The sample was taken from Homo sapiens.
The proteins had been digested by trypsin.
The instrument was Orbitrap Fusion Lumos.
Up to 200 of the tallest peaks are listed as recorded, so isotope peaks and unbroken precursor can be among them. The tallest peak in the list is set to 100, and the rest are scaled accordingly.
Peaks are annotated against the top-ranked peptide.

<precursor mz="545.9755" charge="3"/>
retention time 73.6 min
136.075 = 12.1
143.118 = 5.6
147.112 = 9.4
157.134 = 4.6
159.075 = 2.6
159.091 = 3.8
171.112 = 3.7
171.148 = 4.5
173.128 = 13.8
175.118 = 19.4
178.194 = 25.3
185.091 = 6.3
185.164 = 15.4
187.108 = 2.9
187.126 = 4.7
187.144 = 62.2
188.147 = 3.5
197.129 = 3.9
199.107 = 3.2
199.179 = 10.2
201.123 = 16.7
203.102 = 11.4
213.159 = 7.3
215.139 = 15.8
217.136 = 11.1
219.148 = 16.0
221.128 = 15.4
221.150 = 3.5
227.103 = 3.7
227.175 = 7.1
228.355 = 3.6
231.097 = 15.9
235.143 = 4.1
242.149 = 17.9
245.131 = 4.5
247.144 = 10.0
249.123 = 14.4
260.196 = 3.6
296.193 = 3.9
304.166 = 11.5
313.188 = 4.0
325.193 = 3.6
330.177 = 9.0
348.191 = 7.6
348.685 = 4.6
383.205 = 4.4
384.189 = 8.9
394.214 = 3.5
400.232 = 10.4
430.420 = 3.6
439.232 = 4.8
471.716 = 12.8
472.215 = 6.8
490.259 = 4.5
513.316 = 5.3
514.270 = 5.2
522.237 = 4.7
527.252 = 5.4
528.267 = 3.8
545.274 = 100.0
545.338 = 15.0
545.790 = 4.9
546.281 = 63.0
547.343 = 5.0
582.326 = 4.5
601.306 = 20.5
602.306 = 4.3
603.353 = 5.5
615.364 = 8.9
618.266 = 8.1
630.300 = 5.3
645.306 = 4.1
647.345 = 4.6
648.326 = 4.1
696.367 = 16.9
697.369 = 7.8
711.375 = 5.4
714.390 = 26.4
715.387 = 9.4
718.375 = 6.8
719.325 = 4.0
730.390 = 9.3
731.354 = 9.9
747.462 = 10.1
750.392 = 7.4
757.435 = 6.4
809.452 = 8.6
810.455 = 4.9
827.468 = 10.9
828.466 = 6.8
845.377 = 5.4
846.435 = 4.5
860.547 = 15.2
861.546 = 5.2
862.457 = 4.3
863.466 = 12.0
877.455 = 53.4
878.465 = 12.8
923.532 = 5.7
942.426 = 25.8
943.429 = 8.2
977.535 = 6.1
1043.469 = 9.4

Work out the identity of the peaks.
175.118: y1 | 201.123: a2 | 249.123: y5-NH3++ | 348.685: b6++ | 383.205: y4-NH3 | 400.232: y4 | 514.270: y5 | 582.326: b5 | 601.306: y6 | 602.306: y6 isotope | 696.367: b6 | 697.369: b6 isotope | 714.390: y7 | 715.387: y7 isotope | 809.452: b7 | 810.455: b7 isotope | 827.468: y8 | 828.466: y8 isotope | 923.532: y9-NH3

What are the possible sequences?
DLKPQNILLSNPAGR
Chance of being right: 99%
Lower-ranked matches: none close

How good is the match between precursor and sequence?
Error -3.5 ppm vs. calculated m/z 545.9774.

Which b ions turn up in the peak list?
b5, b6 and b7.

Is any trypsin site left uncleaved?
None were missed.